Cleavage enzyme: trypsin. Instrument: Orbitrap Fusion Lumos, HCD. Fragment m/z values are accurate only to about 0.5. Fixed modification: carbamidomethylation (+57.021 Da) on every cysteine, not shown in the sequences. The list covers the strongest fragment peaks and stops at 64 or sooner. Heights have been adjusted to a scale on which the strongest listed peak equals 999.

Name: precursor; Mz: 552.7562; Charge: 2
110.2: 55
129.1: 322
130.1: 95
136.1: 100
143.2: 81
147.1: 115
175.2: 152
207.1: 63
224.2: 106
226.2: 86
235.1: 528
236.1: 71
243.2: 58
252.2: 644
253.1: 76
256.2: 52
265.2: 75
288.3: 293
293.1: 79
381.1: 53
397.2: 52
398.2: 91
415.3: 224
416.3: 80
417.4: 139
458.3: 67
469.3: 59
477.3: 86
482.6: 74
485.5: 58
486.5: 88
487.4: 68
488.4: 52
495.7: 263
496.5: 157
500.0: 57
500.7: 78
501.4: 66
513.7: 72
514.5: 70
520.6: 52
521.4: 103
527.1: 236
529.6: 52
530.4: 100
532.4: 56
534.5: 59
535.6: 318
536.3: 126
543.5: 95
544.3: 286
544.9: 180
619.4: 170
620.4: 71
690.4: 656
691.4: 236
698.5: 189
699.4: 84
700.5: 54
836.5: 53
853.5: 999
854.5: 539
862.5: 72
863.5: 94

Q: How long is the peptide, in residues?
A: It has 9 residues.

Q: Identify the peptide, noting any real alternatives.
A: NHYASDEIR (secure, 99%)

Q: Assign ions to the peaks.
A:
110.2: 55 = imm H
129.1: 322 = unknown
130.1: 95 = unknown
136.1: 100 = imm Y
143.2: 81 = unknown
147.1: 115 = unknown
175.2: 152 = y1+
207.1: 63 = unknown
224.2: 106 = a2+
226.2: 86 = unknown
235.1: 528 = b2-NH3+
236.1: 71 = unknown
243.2: 58 = unknown
252.2: 644 = b2+
253.1: 76 = unknown
256.2: 52 = unknown
265.2: 75 = unknown
288.3: 293 = y2+
293.1: 79 = unknown
381.1: 53 = unknown
397.2: 52 = b3-H2O+
398.2: 91 = b3-NH3+
415.3: 224 = b3+
416.3: 80 = b3+ 13C
417.4: 139 = y3+
458.3: 67 = a4+
469.3: 59 = b4-NH3+
477.3: 86 = unknown
482.6: 74 = unknown
485.5: 58 = unknown
486.5: 88 = unknown
487.4: 68 = unknown
488.4: 52 = unknown
495.7: 263 = y8++
496.5: 157 = unknown
500.0: 57 = unknown
500.7: 78 = unknown
501.4: 66 = unknown
513.7: 72 = unknown
514.5: 70 = unknown
520.6: 52 = unknown
521.4: 103 = unknown
527.1: 236 = unknown
529.6: 52 = unknown
530.4: 100 = unknown
532.4: 56 = y4+
534.5: 59 = unknown
535.6: 318 = unknown
536.3: 126 = unknown
543.5: 95 = unknown
544.3: 286 = unknown
544.9: 180 = unknown
619.4: 170 = y5+
620.4: 71 = y5+ 13C
690.4: 656 = y6+
691.4: 236 = y6+ 13C
698.5: 189 = unknown
699.4: 84 = unknown
700.5: 54 = unknown
836.5: 53 = y7-NH3+
853.5: 999 = y7+
854.5: 539 = y7+ 13C
862.5: 72 = unknown
863.5: 94 = unknown

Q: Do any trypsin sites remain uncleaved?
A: Zero missed sites.